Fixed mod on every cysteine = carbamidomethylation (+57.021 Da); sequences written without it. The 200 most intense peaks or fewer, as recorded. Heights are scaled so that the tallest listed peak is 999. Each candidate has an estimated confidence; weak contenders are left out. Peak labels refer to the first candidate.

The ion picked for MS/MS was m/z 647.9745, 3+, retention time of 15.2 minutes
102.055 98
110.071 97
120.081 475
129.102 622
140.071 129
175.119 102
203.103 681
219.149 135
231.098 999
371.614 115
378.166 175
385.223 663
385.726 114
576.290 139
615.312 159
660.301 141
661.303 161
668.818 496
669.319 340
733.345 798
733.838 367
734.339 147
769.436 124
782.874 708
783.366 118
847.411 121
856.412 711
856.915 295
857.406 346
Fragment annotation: E immonium = 102.055, H immonium = 110.071, F immonium = 120.081, y1+ = 175.119, a2+ = 203.103, b2+ = 231.098, b3+ = 378.166, y6++ = 385.223, y6++ isotope = 385.726, y11-NH3++ = 660.301, y11++ = 668.818, y11++ isotope = 669.319, y12++ = 733.345, y6+ = 769.436, y13++ = 782.874, y14-H2O++ = 847.411, y14++ = 856.412, y14++ isotope = 856.915
Interpretation: TEFVEGEEHDHRITSR (prob. 0.90)
Formula: C81H124N26O30 | Calculated monoisotopic mass: 1940.8977 Da | Error: +2.1 ppm | Share of listed intensity explained: 75% | Bond coverage: 6 of 15 | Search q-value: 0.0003 | From protein: Kinesin-like protein KIF14 (KIF14, Q15058) | Protein positions: 583-598 | Species: Homo sapiens | Precursor neutral mass: 1940.902 Da | Residues whose order the peaks leave open: T1-E2, G6-D10, H11-S15

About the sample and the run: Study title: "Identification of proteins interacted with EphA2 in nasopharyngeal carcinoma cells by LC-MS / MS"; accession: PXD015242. The sample was prepared from Homo sapiens. Cleavage enzyme: trypsin. MS/MS on Q Exactive, fragmentation by HCD.